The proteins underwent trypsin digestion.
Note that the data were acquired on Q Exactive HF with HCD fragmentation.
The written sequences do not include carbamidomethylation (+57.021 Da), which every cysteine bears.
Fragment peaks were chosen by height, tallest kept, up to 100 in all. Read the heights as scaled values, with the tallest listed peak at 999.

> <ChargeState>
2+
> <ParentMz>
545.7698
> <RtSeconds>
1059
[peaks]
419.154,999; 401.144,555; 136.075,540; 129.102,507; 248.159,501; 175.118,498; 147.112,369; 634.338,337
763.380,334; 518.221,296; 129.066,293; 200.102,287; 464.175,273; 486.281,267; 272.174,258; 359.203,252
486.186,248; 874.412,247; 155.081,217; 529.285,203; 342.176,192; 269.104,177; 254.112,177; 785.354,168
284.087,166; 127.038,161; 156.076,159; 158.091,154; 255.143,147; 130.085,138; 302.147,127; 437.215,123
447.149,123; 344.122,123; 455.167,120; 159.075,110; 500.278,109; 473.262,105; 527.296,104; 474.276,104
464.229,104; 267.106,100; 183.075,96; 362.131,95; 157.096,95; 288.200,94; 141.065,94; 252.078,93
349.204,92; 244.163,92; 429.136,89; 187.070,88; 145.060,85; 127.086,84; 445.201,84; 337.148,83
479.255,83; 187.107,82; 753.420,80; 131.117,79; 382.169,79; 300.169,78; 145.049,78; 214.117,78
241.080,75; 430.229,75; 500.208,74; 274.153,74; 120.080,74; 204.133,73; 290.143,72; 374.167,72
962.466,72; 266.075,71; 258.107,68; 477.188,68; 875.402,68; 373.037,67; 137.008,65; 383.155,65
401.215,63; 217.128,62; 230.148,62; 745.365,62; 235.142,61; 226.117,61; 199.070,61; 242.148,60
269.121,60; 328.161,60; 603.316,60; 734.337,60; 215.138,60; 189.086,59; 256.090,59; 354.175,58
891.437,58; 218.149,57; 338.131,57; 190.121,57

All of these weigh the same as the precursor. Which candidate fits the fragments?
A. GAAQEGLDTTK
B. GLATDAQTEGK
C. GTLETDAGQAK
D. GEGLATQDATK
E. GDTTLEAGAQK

Answer: A

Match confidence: almost certain
Labelled peaks: {"147.112": "y1", "248.159": "y2", "349.204": "y3", "464.229": "y4", "634.338": "y6", "763.380": "y7", "891.437": "y8", "962.466": "y9", "129.066": "b2", "200.102": "b3", "328.161": "b4", "129.102": "y1-H2O", "130.085": "y1-NH3", "230.148": "y2-H2O", "745.365": "y7-H2O", "874.412": "y8-NH3", "437.215": "y8-H2O++"}